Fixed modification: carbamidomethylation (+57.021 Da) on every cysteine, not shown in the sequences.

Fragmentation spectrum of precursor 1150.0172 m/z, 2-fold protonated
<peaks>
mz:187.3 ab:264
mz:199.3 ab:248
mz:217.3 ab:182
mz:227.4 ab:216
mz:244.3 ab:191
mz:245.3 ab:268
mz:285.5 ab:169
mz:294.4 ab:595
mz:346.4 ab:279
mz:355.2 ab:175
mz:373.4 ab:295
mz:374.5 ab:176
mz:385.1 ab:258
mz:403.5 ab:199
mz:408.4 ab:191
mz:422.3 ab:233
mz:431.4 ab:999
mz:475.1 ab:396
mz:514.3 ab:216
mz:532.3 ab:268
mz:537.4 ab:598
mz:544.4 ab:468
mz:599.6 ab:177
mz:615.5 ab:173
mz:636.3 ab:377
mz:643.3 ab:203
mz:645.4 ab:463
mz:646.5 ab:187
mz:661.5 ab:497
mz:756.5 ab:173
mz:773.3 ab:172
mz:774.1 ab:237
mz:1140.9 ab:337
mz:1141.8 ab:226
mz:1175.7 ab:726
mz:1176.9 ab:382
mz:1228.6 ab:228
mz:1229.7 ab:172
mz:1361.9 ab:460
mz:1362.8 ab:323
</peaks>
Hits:
1) GETDEEYLWCIEQTLHFK picked at isotope +1 - 0.85
Mods: only the fixed ones
Elemental formula: C103H148N24O34S
Theoretical neutral mass: 2297.0310 Da
Share of listed intensity explained: 55%
Residues whose order the peaks leave open: G1-E2, T3-D4, Y7-L8, C10-E12, F17-K18
Peak identities:
<peaks>
mz:187.3 ab:264 ion:b2
mz:199.3 ab:248 ion:n/a
mz:217.3 ab:182 ion:n/a
mz:227.4 ab:216 ion:n/a
mz:244.3 ab:191 ion:n/a
mz:245.3 ab:268 ion:n/a
mz:285.5 ab:169 ion:n/a
mz:294.4 ab:595 ion:y2
mz:346.4 ab:279 ion:n/a
mz:355.2 ab:175 ion:n/a
mz:373.4 ab:295 ion:n/a
mz:374.5 ab:176 ion:n/a
mz:385.1 ab:258 ion:b4-H2O
mz:403.5 ab:199 ion:b4
mz:408.4 ab:191 ion:n/a
mz:422.3 ab:233 ion:n/a
mz:431.4 ab:999 ion:y3
mz:475.1 ab:396 ion:n/a
mz:514.3 ab:216 ion:b5-H2O
mz:532.3 ab:268 ion:b5
mz:537.4 ab:598 ion:n/a
mz:544.4 ab:468 ion:y4
mz:599.6 ab:177 ion:n/a
mz:615.5 ab:173 ion:n/a
mz:636.3 ab:377 ion:n/a
mz:643.3 ab:203 ion:b6-H2O
mz:645.4 ab:463 ion:y5
mz:646.5 ab:187 ion:y5 13C
mz:661.5 ab:497 ion:b6
mz:756.5 ab:173 ion:y6-NH3
mz:773.3 ab:172 ion:y6
mz:774.1 ab:237 ion:n/a
mz:1140.9 ab:337 ion:precursor-H2O++
mz:1141.8 ab:226 ion:n/a
mz:1175.7 ab:726 ion:y9
mz:1176.9 ab:382 ion:n/a
mz:1228.6 ab:228 ion:n/a
mz:1229.7 ab:172 ion:n/a
mz:1361.9 ab:460 ion:y10
mz:1362.8 ab:323 ion:y10 13C
</peaks>

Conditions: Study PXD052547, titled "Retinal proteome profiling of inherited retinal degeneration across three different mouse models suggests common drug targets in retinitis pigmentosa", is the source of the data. The material is from Mus musculus. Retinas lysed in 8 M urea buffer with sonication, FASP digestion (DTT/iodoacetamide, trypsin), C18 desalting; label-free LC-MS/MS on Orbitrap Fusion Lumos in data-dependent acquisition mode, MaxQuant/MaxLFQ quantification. Conditions of this sample: material: retina; genotype: RhoP23H/WT heterozygous; health: retinitis pigmentosa model (autosomal dominant). Proteolysis was carried out with trypsin. These are HCD spectra acquired on Orbitrap Fusion Lumos. Low-resolution MS/MS; allow 0.5 m/z on fragment masses.